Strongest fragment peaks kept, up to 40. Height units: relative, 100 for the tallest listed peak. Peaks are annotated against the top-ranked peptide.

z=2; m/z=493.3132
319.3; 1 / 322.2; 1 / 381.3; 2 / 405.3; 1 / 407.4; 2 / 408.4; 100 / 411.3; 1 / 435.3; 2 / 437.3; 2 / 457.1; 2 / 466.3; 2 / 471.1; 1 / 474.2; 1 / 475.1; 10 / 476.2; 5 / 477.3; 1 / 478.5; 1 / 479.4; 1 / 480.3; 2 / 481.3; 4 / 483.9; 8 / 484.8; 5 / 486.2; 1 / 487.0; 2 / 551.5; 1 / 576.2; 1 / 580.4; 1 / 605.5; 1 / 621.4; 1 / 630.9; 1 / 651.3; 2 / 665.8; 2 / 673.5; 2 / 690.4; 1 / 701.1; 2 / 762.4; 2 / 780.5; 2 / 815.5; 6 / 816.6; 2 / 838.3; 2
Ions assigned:
381.3 b4
408.4 y7(2+)
466.3 a5
475.1 y4-NH3
483.9 precursor-H2O(2+)
815.5 y7
816.6 y7 13C
Top candidate: GIPILGIFR, strong
Mods: none
Formula: C48H80N12O10
Monoisotopic mass: 984.6120 Da
Precursor mass error: -0.2 ppm
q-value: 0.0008
Protein match: acetyl-CoA C-acyltransferase (KP509_28G031000, A0A8T2RCJ5)
Measured neutral mass: 984.612 Da

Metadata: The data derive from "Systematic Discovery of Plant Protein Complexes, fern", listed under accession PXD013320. The sample was taken from Ceratopteris richardii. Recorded for this sample: run type: fraction series; material: frond extract; extract: native extract, size exclusion chromatography. Peptides were generated by digestion with trypsin. The measurements were made on Orbitrap Fusion. The fragment scans are low resolution (about ±0.5 m/z).